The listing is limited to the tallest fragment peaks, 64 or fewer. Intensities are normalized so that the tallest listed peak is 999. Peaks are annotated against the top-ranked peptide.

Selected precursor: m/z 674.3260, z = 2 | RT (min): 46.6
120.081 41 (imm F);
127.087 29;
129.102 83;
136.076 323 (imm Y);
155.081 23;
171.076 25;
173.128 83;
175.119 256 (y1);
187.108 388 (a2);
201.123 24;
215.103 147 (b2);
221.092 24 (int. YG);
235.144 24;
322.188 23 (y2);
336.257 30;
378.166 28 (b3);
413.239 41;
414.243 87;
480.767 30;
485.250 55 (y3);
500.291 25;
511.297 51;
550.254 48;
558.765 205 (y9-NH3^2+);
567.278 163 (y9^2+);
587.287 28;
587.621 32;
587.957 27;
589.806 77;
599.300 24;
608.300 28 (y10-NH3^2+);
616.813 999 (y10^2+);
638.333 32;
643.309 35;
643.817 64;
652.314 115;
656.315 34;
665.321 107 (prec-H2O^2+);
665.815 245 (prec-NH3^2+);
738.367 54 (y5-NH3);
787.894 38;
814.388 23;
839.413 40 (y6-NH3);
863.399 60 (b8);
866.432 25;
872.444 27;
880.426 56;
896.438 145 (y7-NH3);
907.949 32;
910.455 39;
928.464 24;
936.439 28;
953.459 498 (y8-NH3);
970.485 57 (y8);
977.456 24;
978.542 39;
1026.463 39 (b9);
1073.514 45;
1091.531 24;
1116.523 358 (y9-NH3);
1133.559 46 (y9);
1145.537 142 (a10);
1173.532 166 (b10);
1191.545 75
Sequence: DVYGGTNRYFR
Conf.: 0.99
Alternative assignments: none in contention
PTMs: none; Calculated monoisotopic mass: 1346.6367 Da; Share of listed intensity explained: 75%; Bonds covered: 6 of 10; Source protein: Cystathionine gamma-lyase (CTH, P32929); Residues: 112-122; Taxon: Homo sapiens; Residues whose order the peaks leave open: G4-R8

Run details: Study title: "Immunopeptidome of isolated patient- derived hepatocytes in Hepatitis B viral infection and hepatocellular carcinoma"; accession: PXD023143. The sample comes from Homo sapiens. Sample details: extract: HLA-I bound peptides (immunoprecipitation). No protease step here; the peptides were measured undigested. Mass spectrometer Orbitrap Fusion Lumos, fragmentation HCD.